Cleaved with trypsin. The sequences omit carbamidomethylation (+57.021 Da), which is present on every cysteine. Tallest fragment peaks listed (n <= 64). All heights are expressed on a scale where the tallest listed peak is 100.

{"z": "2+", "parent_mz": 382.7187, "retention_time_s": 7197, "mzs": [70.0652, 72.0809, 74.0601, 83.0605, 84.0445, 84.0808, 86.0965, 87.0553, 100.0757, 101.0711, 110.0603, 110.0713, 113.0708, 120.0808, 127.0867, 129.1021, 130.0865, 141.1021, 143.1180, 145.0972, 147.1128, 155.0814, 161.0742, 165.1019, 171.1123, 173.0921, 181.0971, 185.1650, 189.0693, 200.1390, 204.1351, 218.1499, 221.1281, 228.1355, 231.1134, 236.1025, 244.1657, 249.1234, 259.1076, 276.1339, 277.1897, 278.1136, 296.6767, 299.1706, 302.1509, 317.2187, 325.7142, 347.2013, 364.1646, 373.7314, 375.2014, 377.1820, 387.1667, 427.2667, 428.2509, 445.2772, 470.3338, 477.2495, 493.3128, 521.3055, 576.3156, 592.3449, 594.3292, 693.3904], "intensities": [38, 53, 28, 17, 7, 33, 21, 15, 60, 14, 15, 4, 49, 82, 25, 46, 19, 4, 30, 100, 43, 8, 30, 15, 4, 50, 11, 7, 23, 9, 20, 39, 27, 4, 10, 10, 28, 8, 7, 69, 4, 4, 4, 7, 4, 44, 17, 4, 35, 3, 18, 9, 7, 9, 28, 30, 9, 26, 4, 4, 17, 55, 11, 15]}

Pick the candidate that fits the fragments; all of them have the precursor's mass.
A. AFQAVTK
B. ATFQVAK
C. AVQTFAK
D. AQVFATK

B, peptide ATFQVAK.

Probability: 0.99
Fragment annotation: imm V at 72.0809; imm T at 74.0601; imm Q-NH3 at 84.0445; imm K-NH3 at 84.0808; imm Q at 101.0711; imm F at 120.0808; y1-H2O at 129.1021; y1-NH3 at 130.0865; a2 at 145.0972; y1 at 147.1128; b2-H2O at 155.0814; b2 at 173.0921; y2-H2O at 200.1390; y2 at 218.1499; y5 2+ at 296.6767; internal QVA at 299.1706; b3-H2O at 302.1509; y3 at 317.2187; y6 2+ at 347.2013; internal FQV at 375.2014; internal TFQ at 377.1820; y4-H2O at 427.2667; y4-NH3 at 428.2509; y4 at 445.2772; y5 at 592.3449; y6 at 693.3904